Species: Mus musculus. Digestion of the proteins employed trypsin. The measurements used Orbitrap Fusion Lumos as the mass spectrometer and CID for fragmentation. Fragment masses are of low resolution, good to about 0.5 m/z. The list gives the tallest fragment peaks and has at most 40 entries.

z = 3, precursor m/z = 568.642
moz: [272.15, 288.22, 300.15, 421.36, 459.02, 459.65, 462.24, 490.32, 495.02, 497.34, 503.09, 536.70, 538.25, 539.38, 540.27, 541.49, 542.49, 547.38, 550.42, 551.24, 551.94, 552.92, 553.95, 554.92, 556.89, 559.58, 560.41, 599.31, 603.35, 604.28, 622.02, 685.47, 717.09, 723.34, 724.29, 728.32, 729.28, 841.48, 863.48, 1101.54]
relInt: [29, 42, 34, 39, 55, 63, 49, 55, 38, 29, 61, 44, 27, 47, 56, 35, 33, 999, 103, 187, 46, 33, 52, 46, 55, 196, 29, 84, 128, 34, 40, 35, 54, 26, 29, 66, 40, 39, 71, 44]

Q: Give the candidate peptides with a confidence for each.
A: [TMT6plex]-M[Oxidation]LIPYIEHW[Trp->Kynurenin]PR [fairly confident, 90%]

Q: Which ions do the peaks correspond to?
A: y2 at 272.15; y4++ at 300.15; y6++ at 421.36; b2 at 490.32; y8++ at 551.24; y4 at 599.31; b3 at 603.35; b3 isotope at 604.28; b8++ at 622.02; b9++ at 717.09; y5 at 728.32; y5 isotope at 729.28; y6 at 841.48; b5 at 863.48; y8 at 1101.54

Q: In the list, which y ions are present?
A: y2, y4, y5, y6 and y8.

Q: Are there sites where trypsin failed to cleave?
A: Zero missed sites.